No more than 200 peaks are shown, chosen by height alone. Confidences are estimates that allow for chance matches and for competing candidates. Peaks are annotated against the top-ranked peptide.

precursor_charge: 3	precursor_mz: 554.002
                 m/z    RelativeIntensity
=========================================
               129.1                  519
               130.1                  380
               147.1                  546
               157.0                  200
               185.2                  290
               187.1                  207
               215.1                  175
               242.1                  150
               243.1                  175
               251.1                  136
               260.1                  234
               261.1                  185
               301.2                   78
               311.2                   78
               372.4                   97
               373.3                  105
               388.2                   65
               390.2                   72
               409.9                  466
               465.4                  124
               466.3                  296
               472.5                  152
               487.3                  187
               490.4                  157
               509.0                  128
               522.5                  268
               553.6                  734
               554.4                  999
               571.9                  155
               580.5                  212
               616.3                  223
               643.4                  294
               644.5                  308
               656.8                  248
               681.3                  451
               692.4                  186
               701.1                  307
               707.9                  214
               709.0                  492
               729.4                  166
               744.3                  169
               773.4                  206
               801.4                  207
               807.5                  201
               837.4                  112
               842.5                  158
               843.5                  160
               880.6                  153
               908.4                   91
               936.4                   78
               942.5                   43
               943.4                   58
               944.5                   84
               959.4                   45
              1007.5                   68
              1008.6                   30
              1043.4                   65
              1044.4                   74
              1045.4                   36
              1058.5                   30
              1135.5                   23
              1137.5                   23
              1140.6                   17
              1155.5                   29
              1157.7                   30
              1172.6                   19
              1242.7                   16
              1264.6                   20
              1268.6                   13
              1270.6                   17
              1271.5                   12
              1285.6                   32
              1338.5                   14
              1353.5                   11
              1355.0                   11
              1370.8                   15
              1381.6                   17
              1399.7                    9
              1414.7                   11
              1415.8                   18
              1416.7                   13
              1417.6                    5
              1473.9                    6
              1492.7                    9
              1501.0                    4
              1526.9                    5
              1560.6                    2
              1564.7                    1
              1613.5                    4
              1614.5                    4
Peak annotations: 147.1 is y1, 260.1 is y2, 373.3 is y3, 187.1 is y3++, 251.1 is y4++, 616.3 is y5, 729.4 is y6, 842.5 is y7, 490.4 is y8++, 681.3 is b6, 409.9 is b7++, 466.3 is b8++, 311.2 is b8+++, 1044.4 is b9, 580.5 is b10++, 644.5 is b11++, 701.1 is b12++, 242.1 is y2-H2O, 1270.6 is b11-NH3, 129.1 is a1 or y1-H2O, 1045.4 is b9 M+1, 1271.5 is b11-NH3 M+1
Sequences that fit:
#1 RQPEAVHLLDKILK	0.99
Elemental formula: C75H130N22O20; Monoisotopic mass: 1658.9832 Da; Backbone bonds with an ion: 8 of 13; Taxon: Homo sapiens; Neutral mass: 1658.984 Da

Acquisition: Sample from Homo sapiens. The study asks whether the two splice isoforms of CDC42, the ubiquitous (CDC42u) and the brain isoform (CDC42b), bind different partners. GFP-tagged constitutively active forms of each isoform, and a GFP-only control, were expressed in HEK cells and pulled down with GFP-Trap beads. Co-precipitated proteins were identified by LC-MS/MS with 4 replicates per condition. Experimental condition: strain: HEK; material: cell lysate; extract: GFP-Trap immunoprecipitation, on-bead trypsin/LysC digest; time: 2 days after transfection. Digestion: trypsin. Spectra were recorded on Orbitrap Fusion using HCD fragmentation. The fragment scans are low resolution (about ±0.5 m/z).